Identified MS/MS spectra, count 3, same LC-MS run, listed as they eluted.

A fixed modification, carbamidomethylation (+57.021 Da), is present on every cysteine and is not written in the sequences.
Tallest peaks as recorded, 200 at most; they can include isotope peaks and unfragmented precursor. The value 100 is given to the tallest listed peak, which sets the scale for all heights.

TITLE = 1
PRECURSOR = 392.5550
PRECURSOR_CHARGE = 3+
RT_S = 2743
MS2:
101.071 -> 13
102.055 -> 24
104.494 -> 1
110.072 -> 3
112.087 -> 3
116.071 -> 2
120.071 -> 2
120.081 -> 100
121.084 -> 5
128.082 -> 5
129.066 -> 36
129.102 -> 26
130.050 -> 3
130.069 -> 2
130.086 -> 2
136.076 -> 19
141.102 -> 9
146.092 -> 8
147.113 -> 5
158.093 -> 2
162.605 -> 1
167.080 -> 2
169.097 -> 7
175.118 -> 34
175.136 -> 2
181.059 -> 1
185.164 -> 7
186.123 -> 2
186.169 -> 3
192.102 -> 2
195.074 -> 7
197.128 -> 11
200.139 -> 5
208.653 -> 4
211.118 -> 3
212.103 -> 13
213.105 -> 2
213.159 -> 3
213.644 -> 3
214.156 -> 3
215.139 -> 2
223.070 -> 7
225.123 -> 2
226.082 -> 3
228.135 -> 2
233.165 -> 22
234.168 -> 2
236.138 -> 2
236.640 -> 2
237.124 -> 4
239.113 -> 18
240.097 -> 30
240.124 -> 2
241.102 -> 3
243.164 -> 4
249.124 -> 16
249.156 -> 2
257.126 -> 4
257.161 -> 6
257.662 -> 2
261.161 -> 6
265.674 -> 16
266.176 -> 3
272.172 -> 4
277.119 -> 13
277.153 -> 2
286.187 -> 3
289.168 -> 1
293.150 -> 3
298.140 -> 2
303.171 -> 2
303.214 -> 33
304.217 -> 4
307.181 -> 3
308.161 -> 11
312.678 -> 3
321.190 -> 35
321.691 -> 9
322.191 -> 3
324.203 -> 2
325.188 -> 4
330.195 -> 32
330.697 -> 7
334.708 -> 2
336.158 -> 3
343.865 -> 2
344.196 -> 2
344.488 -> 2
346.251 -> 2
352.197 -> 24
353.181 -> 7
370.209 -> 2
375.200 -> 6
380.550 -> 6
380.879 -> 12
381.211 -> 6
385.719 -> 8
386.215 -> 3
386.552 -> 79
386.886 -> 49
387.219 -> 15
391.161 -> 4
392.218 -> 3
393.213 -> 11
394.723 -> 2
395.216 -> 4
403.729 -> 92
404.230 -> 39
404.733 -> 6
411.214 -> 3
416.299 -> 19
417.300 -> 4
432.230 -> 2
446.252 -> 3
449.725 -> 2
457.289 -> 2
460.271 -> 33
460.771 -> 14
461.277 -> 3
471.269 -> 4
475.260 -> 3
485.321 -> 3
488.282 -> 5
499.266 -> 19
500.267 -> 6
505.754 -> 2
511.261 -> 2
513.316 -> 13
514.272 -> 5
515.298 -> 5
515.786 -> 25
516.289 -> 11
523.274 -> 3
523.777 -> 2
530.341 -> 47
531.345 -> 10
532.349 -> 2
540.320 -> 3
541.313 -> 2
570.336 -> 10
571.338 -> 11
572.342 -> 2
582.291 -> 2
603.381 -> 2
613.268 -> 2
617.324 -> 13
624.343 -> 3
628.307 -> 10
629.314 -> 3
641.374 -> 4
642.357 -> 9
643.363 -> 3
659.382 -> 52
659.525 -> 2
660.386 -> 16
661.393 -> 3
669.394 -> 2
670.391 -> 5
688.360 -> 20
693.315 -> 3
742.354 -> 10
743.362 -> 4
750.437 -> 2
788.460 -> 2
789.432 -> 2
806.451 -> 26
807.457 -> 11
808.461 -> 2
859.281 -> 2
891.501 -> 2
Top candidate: QQLFENIKR
Assignment confidence: near certain, 99%
Alternatives: none
Modifications: none
Calculated mass: 1174.6459 Da
Cleavages seen: 7 of 8
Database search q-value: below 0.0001
Identified fragments: y1 = 175.118 | y2 = 303.214 | y3 = 416.299 | y3^2 = 208.653 | y4 = 530.341 | y4^2 = 265.674 | y5 = 659.382 | y5^2 = 330.195 | y6 = 806.451 | y6^2 = 403.729 | y7^2 = 460.271 | y7^3 = 307.181 | b2 = 257.126 | b3 = 370.209 | y1-NH3 = 158.093 | y2-NH3 = 286.187 | y3-NH3^2 = 200.139 | y4-NH3 = 513.316 | y4-NH3^2 = 257.161 | y5-H2O = 641.374 | y5-NH3 = 642.357 | y5-H2O^2 = 321.190 | y6-NH3 = 789.432 | y6-H2O^2 = 394.723 | y6-NH3^2 = 395.216 | y8-H2O^2 = 515.298 | y8-NH3^2 = 515.786 | b2-H2O = 239.113 | b2-NH3 = 240.097 | b3-H2O = 352.197 | b3-NH3 = 353.181 | b4-H2O = 499.266 | b5-H2O = 628.307 | b6-H2O = 742.354 | a1 = 101.071 | p-H2O^3 = 386.552 | int. NI = 228.135 | int. LF-CO = 233.165 | int. FE-CO = 249.124 | int. LF = 261.161 | int. FE = 277.119 | int. FEN = 391.161 | E immonium = 102.055 | R-NH3 immonium = 112.087 | F immonium = 120.081 | F immonium iso1 = 121.084 | int. LF-CO iso1 = 234.168 | b2-NH3 iso1 = 241.102 | y4-NH3^2 iso1 = 257.662 | y4^2 iso1 = 266.176 | y2 iso1 = 304.217 | y5-H2O^2 iso1 = 321.691 | y5-H2O^2 iso2 = 322.191 | y5^2 iso1 = 330.697 | p-H2O^3 iso1 = 386.886 | p-H2O^3 iso2 = 387.219 | y6^2 iso1 = 404.230 | y6^2 iso2 = 404.733 | y3 iso1 = 417.300 | y7^2 iso1 = 460.771 | y7^2 iso2 = 461.277 | b4-H2O iso1 = 500.267 | y8-NH3^2 iso1 = 516.289 | y4 iso1 = 531.345 | y4 iso2 = 532.349 | b5-H2O iso1 = 629.314 | y5-NH3 iso1 = 643.363 | y5 iso1 = 660.386 | y5 iso2 = 661.393 | b6-H2O iso1 = 743.362 | y6 iso1 = 807.457 | y6 iso2 = 808.461

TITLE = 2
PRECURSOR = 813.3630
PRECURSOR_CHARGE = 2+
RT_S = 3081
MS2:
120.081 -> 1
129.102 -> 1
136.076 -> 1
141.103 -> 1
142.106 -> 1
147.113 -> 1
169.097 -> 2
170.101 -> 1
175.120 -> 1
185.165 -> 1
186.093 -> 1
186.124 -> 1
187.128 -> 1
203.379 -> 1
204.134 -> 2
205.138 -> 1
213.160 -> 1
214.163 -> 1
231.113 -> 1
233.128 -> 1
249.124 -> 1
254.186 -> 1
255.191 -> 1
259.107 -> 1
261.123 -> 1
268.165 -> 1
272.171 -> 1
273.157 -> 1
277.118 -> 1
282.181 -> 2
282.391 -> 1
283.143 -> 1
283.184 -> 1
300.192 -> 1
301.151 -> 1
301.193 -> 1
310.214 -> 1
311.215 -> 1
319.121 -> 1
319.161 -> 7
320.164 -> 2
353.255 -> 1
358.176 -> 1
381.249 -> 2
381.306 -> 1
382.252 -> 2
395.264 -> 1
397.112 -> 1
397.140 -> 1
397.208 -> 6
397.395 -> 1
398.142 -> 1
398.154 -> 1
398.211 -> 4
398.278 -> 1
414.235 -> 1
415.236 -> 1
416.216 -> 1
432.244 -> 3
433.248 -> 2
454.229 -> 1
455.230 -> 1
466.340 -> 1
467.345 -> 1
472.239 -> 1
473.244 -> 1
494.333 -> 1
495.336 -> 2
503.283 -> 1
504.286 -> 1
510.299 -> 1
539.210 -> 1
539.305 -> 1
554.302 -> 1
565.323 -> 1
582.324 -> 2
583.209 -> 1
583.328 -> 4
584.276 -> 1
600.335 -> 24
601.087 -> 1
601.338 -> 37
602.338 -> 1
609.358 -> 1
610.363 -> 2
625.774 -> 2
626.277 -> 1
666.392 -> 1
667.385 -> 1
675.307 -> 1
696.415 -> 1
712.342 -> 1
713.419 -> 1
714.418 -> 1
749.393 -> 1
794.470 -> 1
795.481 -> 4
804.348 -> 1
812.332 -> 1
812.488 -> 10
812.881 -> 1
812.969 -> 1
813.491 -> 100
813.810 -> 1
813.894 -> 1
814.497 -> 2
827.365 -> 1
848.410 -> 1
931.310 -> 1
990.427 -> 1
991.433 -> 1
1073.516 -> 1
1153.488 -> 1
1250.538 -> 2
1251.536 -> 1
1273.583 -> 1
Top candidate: EFVPYYDQHNADK
Assignment confidence: very likely, 90%
Alternatives: none
Modifications: none
Calculated mass: 1624.7158 Da
Cleavages seen: 8 of 12
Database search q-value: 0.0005
Identified fragments: y1 = 147.113 | y5 = 584.276 | y6 = 712.342 | y7 = 827.365 | y8 = 990.427 | y9 = 1153.488 | y10 = 1250.538 | y10^2 = 625.774 | y11^2 = 675.307 | b2 = 277.118 | y1-H2O = 129.102 | b2-H2O = 259.107 | b3-H2O = 358.176 | a2 = 249.124 | p-H2O^2 = 804.348 | F immonium = 120.081 | Y immonium = 136.076 | y10^2 iso1 = 626.277 | y8 iso1 = 991.433 | y10 iso1 = 1251.536

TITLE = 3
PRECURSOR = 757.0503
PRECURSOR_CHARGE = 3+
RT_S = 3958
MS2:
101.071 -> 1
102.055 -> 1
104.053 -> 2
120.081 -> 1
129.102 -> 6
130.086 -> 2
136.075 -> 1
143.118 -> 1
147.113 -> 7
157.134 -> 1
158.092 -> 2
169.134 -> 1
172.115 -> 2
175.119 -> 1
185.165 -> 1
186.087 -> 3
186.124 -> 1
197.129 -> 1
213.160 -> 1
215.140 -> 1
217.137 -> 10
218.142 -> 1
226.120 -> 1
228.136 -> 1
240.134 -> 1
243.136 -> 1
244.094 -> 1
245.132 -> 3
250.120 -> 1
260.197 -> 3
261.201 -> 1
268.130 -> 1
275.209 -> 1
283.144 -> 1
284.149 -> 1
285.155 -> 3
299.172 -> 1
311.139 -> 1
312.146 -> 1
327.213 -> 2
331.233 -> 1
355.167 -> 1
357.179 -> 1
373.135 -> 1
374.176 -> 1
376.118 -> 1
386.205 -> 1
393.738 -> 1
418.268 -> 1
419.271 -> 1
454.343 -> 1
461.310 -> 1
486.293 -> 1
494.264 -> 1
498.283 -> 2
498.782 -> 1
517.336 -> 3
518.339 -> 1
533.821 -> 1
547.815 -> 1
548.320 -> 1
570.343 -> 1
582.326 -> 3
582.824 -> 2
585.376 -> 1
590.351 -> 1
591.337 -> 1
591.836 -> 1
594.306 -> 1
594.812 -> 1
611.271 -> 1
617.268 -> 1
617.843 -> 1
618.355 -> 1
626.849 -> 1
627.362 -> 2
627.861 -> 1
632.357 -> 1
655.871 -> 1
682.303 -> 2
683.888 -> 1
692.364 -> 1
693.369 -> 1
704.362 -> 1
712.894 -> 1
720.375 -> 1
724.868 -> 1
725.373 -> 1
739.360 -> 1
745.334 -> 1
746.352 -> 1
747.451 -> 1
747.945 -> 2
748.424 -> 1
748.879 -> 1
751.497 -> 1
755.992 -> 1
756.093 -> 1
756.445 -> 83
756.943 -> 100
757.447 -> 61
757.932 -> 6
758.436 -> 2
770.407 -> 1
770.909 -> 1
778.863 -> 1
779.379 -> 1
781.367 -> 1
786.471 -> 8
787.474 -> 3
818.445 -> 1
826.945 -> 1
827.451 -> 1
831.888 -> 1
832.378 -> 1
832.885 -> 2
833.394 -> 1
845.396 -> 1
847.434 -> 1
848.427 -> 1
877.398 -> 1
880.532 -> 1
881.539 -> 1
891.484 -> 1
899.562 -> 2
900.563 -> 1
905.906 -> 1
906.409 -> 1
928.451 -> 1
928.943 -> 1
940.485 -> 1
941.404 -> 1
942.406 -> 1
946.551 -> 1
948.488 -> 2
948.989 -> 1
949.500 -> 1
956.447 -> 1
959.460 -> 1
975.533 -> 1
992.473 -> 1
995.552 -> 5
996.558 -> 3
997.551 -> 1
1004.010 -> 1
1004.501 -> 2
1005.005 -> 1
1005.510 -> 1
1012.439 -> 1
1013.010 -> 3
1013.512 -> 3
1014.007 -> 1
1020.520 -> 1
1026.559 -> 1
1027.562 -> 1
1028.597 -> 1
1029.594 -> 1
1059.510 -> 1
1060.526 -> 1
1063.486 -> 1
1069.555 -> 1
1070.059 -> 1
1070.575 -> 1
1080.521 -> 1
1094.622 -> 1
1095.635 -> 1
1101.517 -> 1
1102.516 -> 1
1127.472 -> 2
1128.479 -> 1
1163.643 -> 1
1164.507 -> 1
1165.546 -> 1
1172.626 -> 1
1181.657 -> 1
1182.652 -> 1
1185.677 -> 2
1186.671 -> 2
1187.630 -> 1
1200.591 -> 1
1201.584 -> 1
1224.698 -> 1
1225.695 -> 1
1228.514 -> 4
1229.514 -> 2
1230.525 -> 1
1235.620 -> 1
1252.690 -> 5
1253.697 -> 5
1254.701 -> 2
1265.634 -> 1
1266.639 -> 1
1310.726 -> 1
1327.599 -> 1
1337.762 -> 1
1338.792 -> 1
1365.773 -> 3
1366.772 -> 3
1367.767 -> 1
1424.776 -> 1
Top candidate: MIENELDNGPQELPVESVKK
Assignment confidence: near certain, 99%
Alternatives: none
Modifications: none
Calculated mass: 2268.1308 Da
Cleavages seen: 15 of 19
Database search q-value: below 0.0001
Identified fragments: y1 = 147.113 | y2 = 275.209 | y4 = 461.310 | y5 = 590.351 | y7 = 786.471 | y7^2 = 393.738 | y8 = 899.562 | y9 = 1028.597 | y11^2 = 627.362 | y12 = 1310.726 | y12^2 = 655.871 | y13 = 1424.776 | y13^2 = 712.894 | y14^2 = 770.407 | y15^2 = 826.945 | y17^2 = 948.488 | y18^2 = 1013.010 | y19^2 = 1069.555 | b2 = 245.132 | b3 = 374.176 | b5 = 617.268 | y1-H2O = 129.102 | y1-NH3 = 130.086 | y11-H2O^2 = 618.355 | y15-NH3^2 = 818.445 | y18-H2O^2 = 1004.010 | y18-NH3^2 = 1004.501 | b8-H2O = 941.404 | a2 = 217.137 | int. IEN = 357.179 | int. ENE = 373.135 | Q immonium = 101.071 | E immonium = 102.055 | M immonium = 104.053 | a2 iso1 = 218.142 | y11^2 iso1 = 627.861 | y14^2 iso1 = 770.909 | y7 iso1 = 787.474 | y15^2 iso1 = 827.451 | y8 iso1 = 900.563 | b8-H2O iso1 = 942.406 | y17^2 iso1 = 948.989 | y18-NH3^2 iso1 = 1005.005 | y18-NH3^2 iso2 = 1005.510 | y18^2 iso1 = 1013.512 | y18^2 iso2 = 1014.007 | y9 iso1 = 1029.594 | y19^2 iso1 = 1070.059
Likely interfering peptide: IGRPITLEDVSAIK [z=2] - y2 = 260.197 | b3 = 327.213 | y3 = 331.233 | y4 = 418.268 | y5 = 517.336 | y6 = 632.357 | y9 = 975.533 | b9 = 995.552 | b10 = 1094.622 | b11 = 1181.657 | y11 = 1185.677 | b12 = 1252.690 | b13 = 1365.773

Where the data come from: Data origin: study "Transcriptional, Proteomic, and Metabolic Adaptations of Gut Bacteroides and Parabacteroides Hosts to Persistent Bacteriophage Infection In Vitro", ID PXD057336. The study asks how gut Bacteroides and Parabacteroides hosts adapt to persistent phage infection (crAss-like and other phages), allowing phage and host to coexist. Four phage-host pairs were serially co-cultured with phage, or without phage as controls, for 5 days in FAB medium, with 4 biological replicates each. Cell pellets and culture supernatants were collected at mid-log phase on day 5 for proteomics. The sample was digested using trypsin. Data were collected with HCD fragmentation on Orbitrap Exploris 480.